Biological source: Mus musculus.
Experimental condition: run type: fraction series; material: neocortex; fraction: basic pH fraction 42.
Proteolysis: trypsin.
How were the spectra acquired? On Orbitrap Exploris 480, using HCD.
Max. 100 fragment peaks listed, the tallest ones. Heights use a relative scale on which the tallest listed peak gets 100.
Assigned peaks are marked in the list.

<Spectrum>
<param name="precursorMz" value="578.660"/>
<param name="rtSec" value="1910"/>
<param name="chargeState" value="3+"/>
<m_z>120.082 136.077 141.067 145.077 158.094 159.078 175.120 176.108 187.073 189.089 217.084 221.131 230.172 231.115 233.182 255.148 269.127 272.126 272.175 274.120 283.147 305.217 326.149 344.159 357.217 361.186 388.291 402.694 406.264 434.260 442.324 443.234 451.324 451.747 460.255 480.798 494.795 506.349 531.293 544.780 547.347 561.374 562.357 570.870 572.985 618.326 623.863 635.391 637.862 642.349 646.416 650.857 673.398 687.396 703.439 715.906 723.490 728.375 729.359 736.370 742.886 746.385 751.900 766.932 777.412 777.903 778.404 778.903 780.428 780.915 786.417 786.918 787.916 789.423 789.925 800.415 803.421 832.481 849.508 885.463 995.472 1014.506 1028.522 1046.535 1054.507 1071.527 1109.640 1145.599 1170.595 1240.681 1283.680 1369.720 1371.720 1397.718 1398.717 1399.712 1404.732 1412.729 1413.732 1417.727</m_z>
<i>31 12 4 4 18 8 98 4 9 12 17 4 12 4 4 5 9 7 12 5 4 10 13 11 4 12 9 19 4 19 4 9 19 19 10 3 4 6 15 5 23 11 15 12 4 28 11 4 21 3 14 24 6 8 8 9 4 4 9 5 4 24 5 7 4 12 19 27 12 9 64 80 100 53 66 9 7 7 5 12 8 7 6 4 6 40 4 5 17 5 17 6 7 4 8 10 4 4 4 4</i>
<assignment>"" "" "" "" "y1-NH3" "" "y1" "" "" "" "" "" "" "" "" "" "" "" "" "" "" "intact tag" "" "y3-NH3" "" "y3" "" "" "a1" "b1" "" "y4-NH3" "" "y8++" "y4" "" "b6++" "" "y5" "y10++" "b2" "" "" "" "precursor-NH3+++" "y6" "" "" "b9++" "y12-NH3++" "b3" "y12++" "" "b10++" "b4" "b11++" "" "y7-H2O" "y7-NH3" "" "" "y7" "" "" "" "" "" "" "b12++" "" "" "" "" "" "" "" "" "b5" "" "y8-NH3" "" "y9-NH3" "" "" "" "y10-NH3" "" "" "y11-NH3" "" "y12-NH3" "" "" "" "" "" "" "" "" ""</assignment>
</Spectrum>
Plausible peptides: {"[TMTpro]-ELVGERQSAVGER": 0.99}
PTMs: a TMTpro tag on the N-terminus | Formula: C66[13C]7H125N21[15N]2O25 | Calculated monoisotopic mass: 1732.9393 Da | Share of listed intensity explained: 38% | Backbone bonds with an ion: 12 of 12 | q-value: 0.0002 | From protein: Spectrin beta chain (Sptbn4, Q8VIE5) | Taxon: Mus musculus | Neutral mass: 1732.958 Da | Order not shown by the fragments: none